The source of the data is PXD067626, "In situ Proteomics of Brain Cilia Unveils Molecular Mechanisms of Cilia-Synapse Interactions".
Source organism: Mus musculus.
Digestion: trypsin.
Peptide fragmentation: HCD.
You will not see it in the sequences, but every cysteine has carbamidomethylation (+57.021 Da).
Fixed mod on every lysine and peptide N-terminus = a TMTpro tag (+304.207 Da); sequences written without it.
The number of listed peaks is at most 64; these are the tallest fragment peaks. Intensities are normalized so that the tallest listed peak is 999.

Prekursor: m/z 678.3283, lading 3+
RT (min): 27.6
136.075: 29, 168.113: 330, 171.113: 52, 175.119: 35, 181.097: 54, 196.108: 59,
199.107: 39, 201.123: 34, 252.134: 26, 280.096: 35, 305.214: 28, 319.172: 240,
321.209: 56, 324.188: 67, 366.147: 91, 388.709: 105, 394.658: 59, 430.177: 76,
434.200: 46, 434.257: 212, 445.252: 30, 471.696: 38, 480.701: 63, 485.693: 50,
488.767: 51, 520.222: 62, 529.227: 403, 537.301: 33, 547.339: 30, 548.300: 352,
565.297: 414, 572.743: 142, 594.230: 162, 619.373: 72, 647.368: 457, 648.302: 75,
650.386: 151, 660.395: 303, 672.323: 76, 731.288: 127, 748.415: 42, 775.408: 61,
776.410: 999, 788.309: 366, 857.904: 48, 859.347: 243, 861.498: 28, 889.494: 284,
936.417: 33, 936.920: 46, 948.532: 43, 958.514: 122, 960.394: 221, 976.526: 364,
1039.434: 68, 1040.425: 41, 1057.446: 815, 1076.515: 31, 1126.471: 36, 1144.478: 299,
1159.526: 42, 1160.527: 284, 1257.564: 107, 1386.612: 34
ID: ENVELSPTAGHCN[Deamidated]SGR
Estimated probability: 99%
Formula: C76[13C]7H134N24[15N]2O31S; Calculated mass: 2031.9605 Da; Explained intensity: 75%; Backbone bonds with an ion: 14 of 15; Protein match: Neurofibromin (Nf1, Q04690); Location: 2799-2814; Organism: Mus musculus
Peaks accounted for: 175.119 y1, 319.172 y3, 434.200 y4, 594.230 y5, 731.288 y6, 366.147 y6++, 788.309 y7, 394.658 y7++, 859.347 y8, 430.177 y8++, 960.394 y9, 480.701 y9++, 1057.446 y10, 529.227 y10++, 1144.478 y11, 572.743 y11++, 1257.564 y12, 1386.612 y13, 434.257 b1, 548.300 b2, 647.368 b3, 776.410 b4, 889.494 b5, 976.526 b6, 857.904 b13++, 471.696 y9-H2O++, 1039.434 y10-H2O, 1040.425 y10-NH3, 520.222 y10-H2O++, 1126.471 y11-H2O, 958.514 b6-H2O, 619.373 a3, 748.415 a4, 861.498 a5, 948.532 a6, 672.323 precursor-H2O+++, 171.113 internal PT-CO, 181.097 internal PT-H2O, 199.107 internal PT, 201.123 internal LS, 305.214 tag ion